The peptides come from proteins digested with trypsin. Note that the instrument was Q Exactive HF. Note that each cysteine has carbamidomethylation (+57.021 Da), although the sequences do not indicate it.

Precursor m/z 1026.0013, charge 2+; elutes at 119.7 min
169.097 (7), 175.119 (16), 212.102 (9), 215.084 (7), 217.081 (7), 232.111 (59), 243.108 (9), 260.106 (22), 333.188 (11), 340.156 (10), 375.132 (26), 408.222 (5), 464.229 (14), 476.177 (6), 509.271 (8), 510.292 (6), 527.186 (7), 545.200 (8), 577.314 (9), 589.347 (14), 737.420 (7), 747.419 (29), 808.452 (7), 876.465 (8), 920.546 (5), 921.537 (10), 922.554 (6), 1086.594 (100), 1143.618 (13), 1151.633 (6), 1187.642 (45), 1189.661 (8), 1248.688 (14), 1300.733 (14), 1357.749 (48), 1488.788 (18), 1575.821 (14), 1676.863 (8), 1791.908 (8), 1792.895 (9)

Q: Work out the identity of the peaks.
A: y_1 +R at 175.119, y_3 +GT at 333.188, y_4 +M at 464.229, y_5 +I at 577.314, y_7 +GL at 747.419, y_8 +E at 876.465, y_10 +PL at 1086.594, y_11 +T at 1187.642, y_12 +L at 1300.733, y_13 +G at 1357.749, y_14 +M at 1488.788, y_15 +S at 1575.821, y_16 +T at 1676.863, y_17 +D at 1791.908, b_2 +CV at 260.106, b_3 +D at 375.132, b_4 +T at 476.177, b_5-H2O at 545.200, a_2 at 232.111, internal DT at 217.081, internal PLEGL at 510.292

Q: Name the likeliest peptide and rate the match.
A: CVDTSMGLTPLEGLIMGTR, 0.99